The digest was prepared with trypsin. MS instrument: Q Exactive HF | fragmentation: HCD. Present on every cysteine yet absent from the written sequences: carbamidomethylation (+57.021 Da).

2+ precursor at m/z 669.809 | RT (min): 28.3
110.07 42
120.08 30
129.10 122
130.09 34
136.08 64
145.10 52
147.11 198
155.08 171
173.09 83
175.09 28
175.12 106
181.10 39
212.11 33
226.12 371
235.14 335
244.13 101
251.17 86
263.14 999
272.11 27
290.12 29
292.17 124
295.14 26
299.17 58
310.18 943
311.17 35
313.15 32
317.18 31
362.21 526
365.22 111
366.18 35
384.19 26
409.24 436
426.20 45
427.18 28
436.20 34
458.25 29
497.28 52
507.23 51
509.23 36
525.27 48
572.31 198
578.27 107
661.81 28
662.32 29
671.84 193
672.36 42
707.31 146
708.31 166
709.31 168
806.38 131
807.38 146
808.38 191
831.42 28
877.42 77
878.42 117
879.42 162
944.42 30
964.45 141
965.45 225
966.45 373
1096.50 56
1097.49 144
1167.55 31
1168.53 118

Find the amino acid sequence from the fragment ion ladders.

A neutral mass of 1337.603 Da follows from the precursor at m/z 669.809 with charge 2+.

The y ladder begins at 19.018 (water plus a proton) and is read from the C-terminus:
y1 175.12: +156.10 = R
y3 436.20: +261.08 = maybe C(+57.02) + T, or M(+15.99) + N; order not shown
y4 507.23: +71.03 = A
y5 578.27: +71.04 = A
y6 707.31: +129.04 = E
y7 806.38: +99.07 = V
y8 877.42: +71.04 = A
y9 964.45: +87.03 = S
What is left from the last y ion to MH+: 374.16 = a stretch of undetermined residues

Reading from the N-terminal end, the b series starts at a proton (1.007):
b2 173.09: +172.08 = maybe A + T; order not shown
b3 244.13: +71.04 = A

Between the cleavages of b 244.13 and y 964.45, by the precursor mass: 131.04 = M

Partial sequence: <gap 172.08>AMSAVEAA<gap 261.08>R.

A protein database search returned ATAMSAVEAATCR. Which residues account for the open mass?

172.08: AT, 172.085 by calculation
261.08: TC[Carbamidomethyl], 261.078 by calculation
Peptide mass: 1337.607 Da (calculated).

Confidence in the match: very high
Assignments: 226.12 [b_3-H2O+], 155.08 [b_2-H2O+], 707.31 [y_6+], 964.45 [y_9+], 806.38 [y_7+], 578.27 [y_5+], 175.12 [y_1+], 244.13 [b_3+], 173.09 [b_2+], 877.42 [y_8+], 145.10 [a_2+], 507.23 [y_4+], 436.20 [y_3+]